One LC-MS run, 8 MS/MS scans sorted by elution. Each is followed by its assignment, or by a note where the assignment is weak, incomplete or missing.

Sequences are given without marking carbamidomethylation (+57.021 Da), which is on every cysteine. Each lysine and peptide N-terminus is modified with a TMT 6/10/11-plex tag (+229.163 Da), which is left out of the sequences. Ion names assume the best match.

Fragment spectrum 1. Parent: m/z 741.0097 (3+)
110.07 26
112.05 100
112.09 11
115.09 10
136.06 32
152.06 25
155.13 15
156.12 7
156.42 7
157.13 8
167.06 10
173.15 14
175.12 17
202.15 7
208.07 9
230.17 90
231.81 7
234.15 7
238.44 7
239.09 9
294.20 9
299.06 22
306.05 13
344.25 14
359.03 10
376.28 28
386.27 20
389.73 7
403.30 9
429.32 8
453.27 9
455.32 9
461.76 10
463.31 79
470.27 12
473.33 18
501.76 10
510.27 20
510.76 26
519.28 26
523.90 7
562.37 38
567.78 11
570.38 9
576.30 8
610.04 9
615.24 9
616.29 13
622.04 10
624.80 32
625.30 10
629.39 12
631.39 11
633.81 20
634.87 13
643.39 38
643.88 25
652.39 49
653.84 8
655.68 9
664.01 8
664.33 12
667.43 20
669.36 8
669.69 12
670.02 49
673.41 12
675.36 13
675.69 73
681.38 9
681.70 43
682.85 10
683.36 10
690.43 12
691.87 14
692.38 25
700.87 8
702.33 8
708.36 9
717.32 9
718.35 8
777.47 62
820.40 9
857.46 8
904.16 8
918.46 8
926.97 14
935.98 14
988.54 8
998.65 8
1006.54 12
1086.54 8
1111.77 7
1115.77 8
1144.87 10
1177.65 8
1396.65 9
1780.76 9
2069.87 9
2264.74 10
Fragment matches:
ion	m/z
y(1)	376.28
y(2)	463.31
y(3)	562.37
y(4)	690.43
b(1)	386.27
y(4)-17	673.41
b(6)-98^2	461.76
b(7)-98^2	519.28
b(8)-98^2	576.30
b(9)-98^2	633.81
b(10)-98^2	717.32
immonium H	110.07
immonium R-17	112.09
whole tag	230.17
Ranked matches:
1) RSRSHS(ph)DNDS(ph)QVSK, 85%
2) RSRS(ph)HSDNDS(ph)QVSK, 5%
The fragments leave the site open.
Error: -0.8 ppm; Cleavages seen: 5 of 13; Neutral mass: 2220.007 Da; Residues the ladder does not order: S2-S10

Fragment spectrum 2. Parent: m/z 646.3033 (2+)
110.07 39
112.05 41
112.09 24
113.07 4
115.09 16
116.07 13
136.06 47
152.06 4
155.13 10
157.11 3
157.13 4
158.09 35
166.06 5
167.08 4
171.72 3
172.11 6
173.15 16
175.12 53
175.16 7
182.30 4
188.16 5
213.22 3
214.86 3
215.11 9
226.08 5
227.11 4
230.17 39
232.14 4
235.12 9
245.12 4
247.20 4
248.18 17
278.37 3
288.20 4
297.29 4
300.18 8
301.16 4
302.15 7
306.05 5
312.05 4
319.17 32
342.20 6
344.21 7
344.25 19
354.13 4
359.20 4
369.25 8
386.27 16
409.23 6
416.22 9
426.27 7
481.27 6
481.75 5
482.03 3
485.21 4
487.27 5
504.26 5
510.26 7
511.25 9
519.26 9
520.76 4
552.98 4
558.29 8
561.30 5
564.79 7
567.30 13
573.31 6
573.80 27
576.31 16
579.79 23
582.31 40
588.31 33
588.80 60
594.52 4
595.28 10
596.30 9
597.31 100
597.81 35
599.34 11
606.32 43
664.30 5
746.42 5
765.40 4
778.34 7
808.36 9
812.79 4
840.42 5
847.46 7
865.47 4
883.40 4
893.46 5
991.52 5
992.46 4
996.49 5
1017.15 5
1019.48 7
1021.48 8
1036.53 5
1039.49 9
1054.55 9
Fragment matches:
ion	m/z
y(1)	175.12
y(3)	319.17
y(4)	416.22
b(1)	344.21
b(2)	481.27
b(3)	596.30
y(1)-18	157.11
y(1)-17	158.09
y(2)-17	245.12
y(3)-18	301.16
y(3)-17	302.15
b(8)-98^2	510.26
precursor-98^2	597.31
immonium H	110.07
immonium R-17	112.09
whole tag	230.17
Ranked matches:
1) NHDLS(ph)PGSR, 98%
Error: -0.0 ppm; Cleavages seen: 6 of 8; Neutral mass: 1290.592 Da; Residues the ladder does not order: L4-S5, G7-S8

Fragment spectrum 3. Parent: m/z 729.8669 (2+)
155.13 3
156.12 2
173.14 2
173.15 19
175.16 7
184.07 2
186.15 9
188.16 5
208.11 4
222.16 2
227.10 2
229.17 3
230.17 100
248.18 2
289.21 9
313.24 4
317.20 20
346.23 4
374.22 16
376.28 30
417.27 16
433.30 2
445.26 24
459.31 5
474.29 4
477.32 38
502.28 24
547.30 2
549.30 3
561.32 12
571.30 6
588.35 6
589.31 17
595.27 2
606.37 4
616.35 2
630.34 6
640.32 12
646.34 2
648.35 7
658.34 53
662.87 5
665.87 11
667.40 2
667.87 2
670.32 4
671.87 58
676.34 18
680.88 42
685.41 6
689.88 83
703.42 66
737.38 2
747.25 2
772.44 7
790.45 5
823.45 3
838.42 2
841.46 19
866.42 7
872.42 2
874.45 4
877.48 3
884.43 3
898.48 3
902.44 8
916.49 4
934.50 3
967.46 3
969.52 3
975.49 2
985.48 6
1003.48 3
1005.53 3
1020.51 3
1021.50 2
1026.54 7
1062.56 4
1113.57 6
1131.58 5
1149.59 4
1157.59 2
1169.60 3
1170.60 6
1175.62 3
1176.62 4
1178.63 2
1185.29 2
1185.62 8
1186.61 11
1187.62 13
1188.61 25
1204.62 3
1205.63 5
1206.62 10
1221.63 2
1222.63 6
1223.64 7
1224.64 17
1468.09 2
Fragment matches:
ion	m/z
y(1)	376.28
y(2)	477.32
y(3)	606.37
y(4)	703.42
b(1)	317.20
b(2)	374.22
b(3)	445.26
b(4)	502.28
b(5)	589.31
y(2)-18	459.31
y(3)-18	588.35
y(4)-18	685.41
y(5)-98	772.44
y(7)-98	916.49
b(5)-18	571.30
b(6)-98	658.34
b(8)-98	884.43
b(9)-98	985.48
a(1)	289.21
a(2)	346.23
a(3)	417.27
a(4)	474.29
a(5)	561.32
precursor-98^2	680.88
whole tag	230.17
Ranked matches:
1) SGAGSS(ph)PETK, 90%
2) SGAGS(ph)SPETK, 5%
The fragments leave the site open.
Error: +1.6 ppm; Cleavages seen: 9 of 9; Neutral mass: 1457.719 Da; Residues the ladder does not order: none

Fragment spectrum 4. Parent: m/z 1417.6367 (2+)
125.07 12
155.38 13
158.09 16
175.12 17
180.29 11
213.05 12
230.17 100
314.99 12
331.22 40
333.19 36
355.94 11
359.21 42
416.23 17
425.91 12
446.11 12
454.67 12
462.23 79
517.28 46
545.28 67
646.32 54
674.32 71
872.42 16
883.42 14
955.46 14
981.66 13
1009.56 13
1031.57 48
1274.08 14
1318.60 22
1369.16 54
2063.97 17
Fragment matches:
ion	m/z
y(1)	175.12
y(3)	333.19
y(4)	462.23
y(7)	1031.57
b(1)	359.21
b(2)	416.23
b(3)	545.28
b(4)	674.32
b(6)	872.42
y(1)-17	158.09
b(10)-98	1318.60
a(1)	331.22
a(3)	517.28
a(4)	646.32
whole tag	230.17
Ranked matches:
1) EGEEPTVYS(ph)DEEEPKDESAR, 90%
2) EGEEPT(ph)VYSDEEEPKDESAR, 5%
The fragments leave the site open.
Error: +0.1 ppm; Cleavages seen: 9 of 19; Neutral mass: 2833.259 Da; Residues the ladder does not order: P5-T6, V7-E13, P14-D16, S18-A19

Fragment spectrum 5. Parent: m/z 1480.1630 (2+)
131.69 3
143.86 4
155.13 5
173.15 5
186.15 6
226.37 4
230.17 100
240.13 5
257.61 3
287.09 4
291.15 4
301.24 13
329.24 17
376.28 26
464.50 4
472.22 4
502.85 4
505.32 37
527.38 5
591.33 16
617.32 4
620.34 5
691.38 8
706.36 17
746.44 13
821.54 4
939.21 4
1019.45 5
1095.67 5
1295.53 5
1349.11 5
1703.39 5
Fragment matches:
ion	m/z
y(1)	376.28
y(2)	505.32
y(3)	620.34
y(4)	691.38
b(1)	329.24
b(3)	591.33
b(4)	706.36
b(7)-98	1019.45
a(1)	301.24
whole tag	230.17
Ranked matches:
1) VFDDES(ph)DEKEDEEYADEK, 85%
2) something unlisted, 15%
Error: -1.3 ppm; Cleavages seen: 7 of 17; Neutral mass: 2958.311 Da; Residues the ladder does not order: F2-D3, E5-Y14

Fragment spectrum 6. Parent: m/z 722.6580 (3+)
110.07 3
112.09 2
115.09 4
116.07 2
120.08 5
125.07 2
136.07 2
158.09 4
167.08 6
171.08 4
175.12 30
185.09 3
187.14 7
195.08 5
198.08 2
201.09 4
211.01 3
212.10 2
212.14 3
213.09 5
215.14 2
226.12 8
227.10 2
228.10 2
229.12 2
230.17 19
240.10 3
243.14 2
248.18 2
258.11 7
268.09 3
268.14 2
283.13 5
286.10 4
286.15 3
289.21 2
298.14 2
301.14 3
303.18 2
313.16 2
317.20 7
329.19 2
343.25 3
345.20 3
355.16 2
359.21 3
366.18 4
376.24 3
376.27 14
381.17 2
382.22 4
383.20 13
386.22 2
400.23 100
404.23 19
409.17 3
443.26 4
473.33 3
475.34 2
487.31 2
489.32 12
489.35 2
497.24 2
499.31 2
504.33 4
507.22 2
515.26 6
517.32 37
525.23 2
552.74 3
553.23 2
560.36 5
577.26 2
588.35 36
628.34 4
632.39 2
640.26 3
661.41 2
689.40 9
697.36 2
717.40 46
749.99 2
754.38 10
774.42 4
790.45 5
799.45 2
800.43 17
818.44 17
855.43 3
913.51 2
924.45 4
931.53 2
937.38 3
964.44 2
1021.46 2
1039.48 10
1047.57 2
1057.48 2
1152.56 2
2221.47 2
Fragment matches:
ion	m/z
y(1)	175.12
y(2)	303.18
y(3)	400.23
y(4)	515.26
y(5)	628.34
b(1)	317.20
b(2)	404.23
b(3)	517.32
b(4)	588.35
b(5)	717.40
b(6)	818.44
b(7)	931.53
y(1)-17	158.09
y(2)-17	286.15
y(3)-18	382.22
y(3)-17	383.20
y(6)-98	697.36
y(7)-98	754.38
y(8)-98	855.43
b(2)-18	386.22
b(3)-18	499.31
b(6)-18	800.43
b(7)-18	913.51
a(1)	289.21
a(2)	376.24
a(3)	489.32
a(4)	560.36
a(5)	689.40
a(6)	790.45
internal-DP-28	185.09
internal-TL-28	187.14
internal-AE	201.09
internal-DP	213.09
internal-TL	215.14
internal-PQ	226.12
internal-LD	229.12
immonium R-17	112.09
whole tag	230.17
Ranked matches:
1) SSLAETLDS(ph)TGS(ph)LDPQR, 95%
Error: +1.3 ppm; Cleavages seen: 12 of 16; Neutral mass: 2164.952 Da; Residues the ladder does not order: D8-S12

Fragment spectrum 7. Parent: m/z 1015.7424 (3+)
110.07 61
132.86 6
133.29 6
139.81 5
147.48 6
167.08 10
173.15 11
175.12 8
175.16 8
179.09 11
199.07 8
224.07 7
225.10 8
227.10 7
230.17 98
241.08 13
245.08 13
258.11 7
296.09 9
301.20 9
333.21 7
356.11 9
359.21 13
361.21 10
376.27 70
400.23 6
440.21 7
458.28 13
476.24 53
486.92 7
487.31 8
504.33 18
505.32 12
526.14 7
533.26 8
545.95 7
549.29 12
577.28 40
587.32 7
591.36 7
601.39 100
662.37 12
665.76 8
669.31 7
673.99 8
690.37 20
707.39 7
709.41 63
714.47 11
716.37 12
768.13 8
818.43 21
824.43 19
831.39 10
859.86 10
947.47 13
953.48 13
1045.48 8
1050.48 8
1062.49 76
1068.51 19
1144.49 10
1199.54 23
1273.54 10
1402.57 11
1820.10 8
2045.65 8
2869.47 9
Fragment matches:
ion	m/z
y(1)	376.27
y(2)	505.32
y(4)	709.41
y(5)	824.43
y(6)	953.48
y(7)	1068.51
y(8)	1199.54
b(1)	361.21
b(2)	476.24
b(3)	577.28
b(4)	690.37
b(5)	818.43
b(6)	947.47
b(7)	1062.49
y(2)-18	487.31
y(7)-18	1050.48
b(7)-17	1045.48
a(1)	333.21
a(3)	549.29
a(4)	662.37
internal-ED	245.08
internal-QE	258.11
immonium H	110.07
whole tag	230.17
Ranked matches:
1) MDTIQEDPS(ph)TDS(ph)HMDEDGFEK, 40%
2) MDTIQEDPS(ph)T(ph)DSHMDEDGFEK, 30%
3) MDTIQEDPST(ph)DS(ph)HMDEDGFEK, 25%
The fragments leave the site open.
Neutral mass: 3044.205 Da

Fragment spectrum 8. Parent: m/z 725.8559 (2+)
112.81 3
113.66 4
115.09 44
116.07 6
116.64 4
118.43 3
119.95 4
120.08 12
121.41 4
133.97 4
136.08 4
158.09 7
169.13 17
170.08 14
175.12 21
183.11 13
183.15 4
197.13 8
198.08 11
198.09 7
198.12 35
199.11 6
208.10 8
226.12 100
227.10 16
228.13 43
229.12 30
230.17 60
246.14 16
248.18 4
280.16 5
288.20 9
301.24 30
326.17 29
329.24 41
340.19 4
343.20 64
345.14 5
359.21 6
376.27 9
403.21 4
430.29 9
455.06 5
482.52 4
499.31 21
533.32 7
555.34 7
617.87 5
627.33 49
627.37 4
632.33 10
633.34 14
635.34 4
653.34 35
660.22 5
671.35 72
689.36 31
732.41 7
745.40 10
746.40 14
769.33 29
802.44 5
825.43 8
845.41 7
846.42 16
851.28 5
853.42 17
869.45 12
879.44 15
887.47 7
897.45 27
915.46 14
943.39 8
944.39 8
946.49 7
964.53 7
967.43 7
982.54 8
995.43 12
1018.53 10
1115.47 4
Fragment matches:
ion	m/z
y(2)	246.14
y(3)	343.20
b(1)	329.24
b(2)	430.29
b(5)	769.33
b(7)	995.43
y(2)-18	228.13
y(2)-17	229.12
y(3)-17	326.17
b(3)-98	499.31
b(5)-98	671.35
b(7)-98	897.45
a(1)	301.24
a(7)	967.43
internal-PEL	340.19
whole tag	230.17
Ranked matches:
1) VTS(ph)GDPELPQV, 98%
Error: +1.2 ppm; Cleavages seen: 6 of 10; Neutral mass: 1449.697 Da; Residues the ladder does not order: S3-D5, P6-E7, Q10-V11

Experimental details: The analysed material came from Homo sapiens. Conditions of this sample: strain: HuCCT1; material: biliary tract cancer cells; extract: IMAC phosphopeptide enrichment. Digested with trypsin. Instrument = Q Exactive.